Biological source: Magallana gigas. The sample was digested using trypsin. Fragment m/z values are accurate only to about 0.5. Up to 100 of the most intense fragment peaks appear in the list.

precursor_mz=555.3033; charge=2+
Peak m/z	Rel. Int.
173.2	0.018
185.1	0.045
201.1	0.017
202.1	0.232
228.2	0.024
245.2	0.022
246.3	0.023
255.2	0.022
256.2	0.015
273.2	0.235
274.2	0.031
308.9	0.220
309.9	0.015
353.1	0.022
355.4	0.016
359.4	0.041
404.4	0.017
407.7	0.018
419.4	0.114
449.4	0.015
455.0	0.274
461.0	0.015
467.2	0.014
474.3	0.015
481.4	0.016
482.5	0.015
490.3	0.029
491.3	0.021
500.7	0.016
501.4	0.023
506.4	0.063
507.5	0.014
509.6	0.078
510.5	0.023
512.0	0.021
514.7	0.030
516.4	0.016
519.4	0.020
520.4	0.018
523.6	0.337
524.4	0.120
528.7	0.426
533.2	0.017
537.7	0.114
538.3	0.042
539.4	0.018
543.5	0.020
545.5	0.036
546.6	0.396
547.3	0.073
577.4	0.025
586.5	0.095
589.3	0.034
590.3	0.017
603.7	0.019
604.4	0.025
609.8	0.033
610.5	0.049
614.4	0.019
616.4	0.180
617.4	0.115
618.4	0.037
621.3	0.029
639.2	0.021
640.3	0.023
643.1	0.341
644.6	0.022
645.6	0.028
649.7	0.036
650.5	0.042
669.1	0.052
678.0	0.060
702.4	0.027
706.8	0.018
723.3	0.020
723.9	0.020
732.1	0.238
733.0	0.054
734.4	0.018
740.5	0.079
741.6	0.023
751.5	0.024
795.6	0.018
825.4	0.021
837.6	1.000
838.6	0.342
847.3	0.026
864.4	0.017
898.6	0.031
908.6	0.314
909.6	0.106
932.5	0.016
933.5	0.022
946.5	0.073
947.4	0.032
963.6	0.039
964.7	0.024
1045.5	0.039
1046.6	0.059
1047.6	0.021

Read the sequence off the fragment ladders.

Precursor (2+) at m/z 555.3033: neutral mass 1108.592 Da.

y ladder as read from the C-terminus, with water plus a proton (19.018) as the base:
y2 246.3: +227.3 = a mass that would fit A + R, or K/Q + V, or L/I + N
y3 359.4: +113.1 = L/I
y4 506.4: +147.0 = F
y5 577.4: +71.0 = A
y6 740.5: +163.1 = Y
y7 837.6: +97.1 = P
y8 908.6: +71.0 = A
What remains between the final y ion and the whole peptide (MH+)? 201.0 = a mass that would fit N + S

Starting from a proton (1.007), the b series reads from the N-terminus:
b2 202.1: +201.1 = a mass that would fit N + S
b3 273.2: +71.1 = A
b ion 604.4: +331.2 = a stretch of undetermined residues
b ion 751.5: +147.1 = F
b ion 963.6: +212.1 = a mass that would fit D + P, or L/I + V
End of the b ladder to MH+ - H2O: 128.0 = K/Q

Between the cleavages of b 963.6 and y 246.3, by the precursor mass: 99.3 = V

That gives {201.1}APYAFLV(K/Q); these steps do not settle the rest. L stands for leucine or isoleucine, which have the same mass.

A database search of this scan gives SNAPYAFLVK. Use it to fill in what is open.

201.1 = SN (calculated 201.075)
Its calculated mass is 1108.592 Da, and the precursor gives 1108.592.

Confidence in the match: 99%
Fragment assignments: 185.1 = b2-NH3, 202.1 = b2, 228.2 = y2-H2O, 245.2 = a3, 246.3 = y2, 255.2 = b3-H2O, 273.2 = b3, 359.4 = y3, 419.4 = y7^2, 455.0 = y8^2, 506.4 = y4, 507.5 = y4 13C, 546.6 = precursor-H2O^2, 577.4 = y5, 586.5 = b6-H2O, 604.4 = b6, 740.5 = y6, 741.6 = y6 13C, 751.5 = b7, 837.6 = y7, 838.6 = y7 13C, 908.6 = y8, 909.6 = y8 13C, 946.5 = b9-NH3, 947.4 = b9-NH3 13C, 963.6 = b9, 964.7 = b9 13C